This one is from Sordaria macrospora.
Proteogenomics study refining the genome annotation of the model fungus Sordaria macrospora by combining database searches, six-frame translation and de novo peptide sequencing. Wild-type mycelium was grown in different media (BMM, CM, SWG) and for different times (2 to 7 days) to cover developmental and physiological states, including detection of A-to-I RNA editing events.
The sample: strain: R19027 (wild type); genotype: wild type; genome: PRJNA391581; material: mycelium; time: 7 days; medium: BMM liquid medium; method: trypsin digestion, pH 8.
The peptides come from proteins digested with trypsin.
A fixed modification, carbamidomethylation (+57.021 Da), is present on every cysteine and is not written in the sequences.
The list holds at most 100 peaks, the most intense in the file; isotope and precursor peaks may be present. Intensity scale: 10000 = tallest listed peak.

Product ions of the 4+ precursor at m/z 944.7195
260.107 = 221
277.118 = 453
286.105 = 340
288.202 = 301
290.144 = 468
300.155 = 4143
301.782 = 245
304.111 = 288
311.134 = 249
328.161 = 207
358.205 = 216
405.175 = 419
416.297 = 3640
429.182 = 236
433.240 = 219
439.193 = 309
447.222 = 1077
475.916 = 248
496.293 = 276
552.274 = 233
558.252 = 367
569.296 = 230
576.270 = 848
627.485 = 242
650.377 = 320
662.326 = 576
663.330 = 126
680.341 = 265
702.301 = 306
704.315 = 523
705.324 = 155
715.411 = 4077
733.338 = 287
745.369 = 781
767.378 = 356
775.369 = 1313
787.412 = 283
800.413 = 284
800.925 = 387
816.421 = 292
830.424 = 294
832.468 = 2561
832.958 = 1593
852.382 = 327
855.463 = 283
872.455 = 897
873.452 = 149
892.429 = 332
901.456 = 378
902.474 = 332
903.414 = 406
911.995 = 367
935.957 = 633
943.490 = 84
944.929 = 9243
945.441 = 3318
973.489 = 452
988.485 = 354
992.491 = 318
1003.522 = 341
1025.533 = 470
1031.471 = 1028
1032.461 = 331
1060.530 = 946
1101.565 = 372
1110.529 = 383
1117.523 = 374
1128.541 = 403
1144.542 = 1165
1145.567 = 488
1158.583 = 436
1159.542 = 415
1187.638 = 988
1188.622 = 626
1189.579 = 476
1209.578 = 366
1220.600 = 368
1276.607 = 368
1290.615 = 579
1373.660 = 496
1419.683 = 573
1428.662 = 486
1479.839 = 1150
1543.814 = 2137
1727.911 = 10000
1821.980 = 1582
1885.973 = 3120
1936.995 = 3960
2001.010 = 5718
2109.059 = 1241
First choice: DALFEQAQQLQSTDSIDGTPSPM(+15.99)PVM(+15.99)KIPSDIRK
Certainty: fairly confident, 90%
Also possible: none in contention
PTMs: oxidation on M23 and oxidation on M26
Elemental formula: C161H263N43O57S2
Calculated monoisotopic mass: 3774.8444 Da
Mass error: +1.2 ppm
Matched intensity: 52%
Bond coverage: 16 of 33
Source protein: Nucleoporin NUP82 (SMACR_05282, A0A8S8ZLS3)
Neutral mass: 3774.849 Da
Stretches of unproven order: D1-L3, Q11-T13, D14-I16, G18-T19, P20-S21, P22-M23, P24-I28, P29-D31, I32-K34
Matched peaks:
m/z 277.12: internal FE
m/z 286.11: internal STD-H2O
m/z 300.16: b3
m/z 304.11: internal STD
m/z 328.16: internal QAQ
m/z 358.21: y6++
m/z 405.18: internal FEQ
m/z 416.30: y3
m/z 429.18: internal PSPM(+15.99)
m/z 447.22: b4
m/z 558.25: b5-H2O
m/z 576.27: b5
m/z 650.38: y11++
m/z 704.32: b6
m/z 705.32: b6 isotope
m/z 715.41: y6
m/z 775.37: b7
m/z 855.46: y15-H2O++
m/z 903.41: b8
m/z 992.49: y18-NH3++
m/z 1031.47: b9
m/z 1110.53: y30+++
m/z 1144.54: b10
m/z 1158.58: y21++
m/z 1479.84: y13-CH4SO
m/z 1543.81: y13
m/z 1727.91: y15
m/z 1821.98: y17-CH4SO
m/z 1885.97: y17
m/z 2001.01: y18